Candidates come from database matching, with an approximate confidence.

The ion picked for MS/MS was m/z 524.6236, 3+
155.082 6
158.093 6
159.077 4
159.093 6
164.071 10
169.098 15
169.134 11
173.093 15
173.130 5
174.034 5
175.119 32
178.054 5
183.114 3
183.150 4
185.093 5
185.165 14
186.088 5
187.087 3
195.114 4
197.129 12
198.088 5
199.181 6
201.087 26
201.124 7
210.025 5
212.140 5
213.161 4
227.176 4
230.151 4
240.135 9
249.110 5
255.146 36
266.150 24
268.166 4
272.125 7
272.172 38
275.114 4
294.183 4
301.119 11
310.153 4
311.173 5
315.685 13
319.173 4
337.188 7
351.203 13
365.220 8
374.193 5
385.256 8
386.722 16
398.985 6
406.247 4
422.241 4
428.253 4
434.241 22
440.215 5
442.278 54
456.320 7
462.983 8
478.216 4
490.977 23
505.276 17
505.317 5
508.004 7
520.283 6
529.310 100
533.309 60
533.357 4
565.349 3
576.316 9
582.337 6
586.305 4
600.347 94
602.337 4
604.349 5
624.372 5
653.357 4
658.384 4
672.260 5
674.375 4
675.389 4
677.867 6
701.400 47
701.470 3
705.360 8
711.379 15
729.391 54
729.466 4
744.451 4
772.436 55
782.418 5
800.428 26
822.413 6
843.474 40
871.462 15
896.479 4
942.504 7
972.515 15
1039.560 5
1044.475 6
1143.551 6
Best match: VPAPPAPAAAEASGIPR - 95%
PTMs: none
Mass error: +1.4 ppm
Share of listed intensity explained: 72%
Cleavages seen: 14 of 16
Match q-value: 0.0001
Peak assignments: 158.09 is y1-NH3 | 159.08 is int. AS | 169.10 is int. PA | 169.13 is a2 | 173.09 is int. AE-CO | 175.12 is y1 | 195.11 is int. PP | 197.13 is b2 | 201.09 is int. AE | 240.14 is int. APA | 255.15 is y2-NH3 | 266.15 is int. PAP | 268.17 is b3 | 272.13 is int. AAE | 272.17 is y2 | 311.17 is int. APAA | 337.19 is int. APPA | 365.22 is b4 | 385.26 is y3 | 434.24 is int. PAPPA | 440.22 is int. PAAAE | 442.28 is y4 | 505.28 is int. PPAPAA | 505.32 is a6 | 520.28 is y11^2 | 529.31 is y5 | 533.31 is b6 | 582.34 is y6-H2O | 600.35 is y6 | 701.40 is b8 | 711.38 is y7-H2O | 729.39 is y7 | 772.44 is b9 | 782.42 is y8-H2O | 800.43 is y8 | 843.47 is b10 | 871.46 is y9 | 942.50 is y10 | 972.52 is b11 | 1039.56 is y11

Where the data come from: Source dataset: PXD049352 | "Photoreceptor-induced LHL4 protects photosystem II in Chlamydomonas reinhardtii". Organism of origin: Chlamydomonas reinhardtii. The study examines how the LHC-like protein LHL4, induced by UV-B and blue light photoreceptor signalling in Chlamydomonas reinhardtii, protects photosystem II under light stress. Crosslinking mass spectrometry was applied to LHL4-containing blue native gel bands from thylakoids to map its interaction with monomeric photosystem II core complexes. Cleavage enzyme: trypsin. The experiment used Orbitrap Exploris 480 as its mass spectrometer.